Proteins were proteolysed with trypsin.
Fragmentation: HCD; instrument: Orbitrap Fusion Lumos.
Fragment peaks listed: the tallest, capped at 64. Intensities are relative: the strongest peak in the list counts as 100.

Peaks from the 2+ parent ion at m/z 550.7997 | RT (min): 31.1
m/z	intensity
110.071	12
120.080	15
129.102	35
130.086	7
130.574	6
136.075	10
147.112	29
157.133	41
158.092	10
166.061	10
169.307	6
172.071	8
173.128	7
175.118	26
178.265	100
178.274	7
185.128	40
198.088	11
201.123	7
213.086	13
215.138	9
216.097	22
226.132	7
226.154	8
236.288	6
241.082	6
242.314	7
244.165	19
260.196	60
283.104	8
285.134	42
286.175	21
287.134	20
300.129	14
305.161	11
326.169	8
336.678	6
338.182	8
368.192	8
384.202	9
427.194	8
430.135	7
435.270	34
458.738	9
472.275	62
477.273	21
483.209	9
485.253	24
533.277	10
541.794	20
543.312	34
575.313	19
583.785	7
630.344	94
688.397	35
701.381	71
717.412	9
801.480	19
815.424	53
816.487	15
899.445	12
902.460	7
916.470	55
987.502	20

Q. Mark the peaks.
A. 147.112 y1; 260.196 y2; 472.275 y4; 543.312 y5; 630.344 y6; 701.381 y7; 815.424 y8; 916.470 y9; 458.738 y9++; 987.502 y10; 185.128 b2; 286.175 b3; 129.102 y1-H2O; 130.086 y1-NH3; 899.445 y9-NH3; 485.253 y10-H2O++; 157.133 a2; 541.794 precursor-H2O++; 198.088 int TN-H2O; 213.086 int PD; 216.097 int TN; 287.134 int ATN; 326.169 int PDL

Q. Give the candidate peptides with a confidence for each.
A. LATNASAPDLK
Chance of being right: 0.99
Other contenders: none close

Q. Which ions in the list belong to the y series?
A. y1, y2, y4, y5, y6, y7, y8, y9 and y10.

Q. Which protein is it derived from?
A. Microtubule-associated protein (MAP4, A0A8I5N5A1, Papio anubis), residues 2040 to 2050 (not unique: other genes encoding it, 1).

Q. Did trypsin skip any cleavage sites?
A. No, none.

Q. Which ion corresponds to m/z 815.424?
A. At m/z 815.424 the ion is y8, which denotes the last 8 residues (NASAPDLK), charge 1+.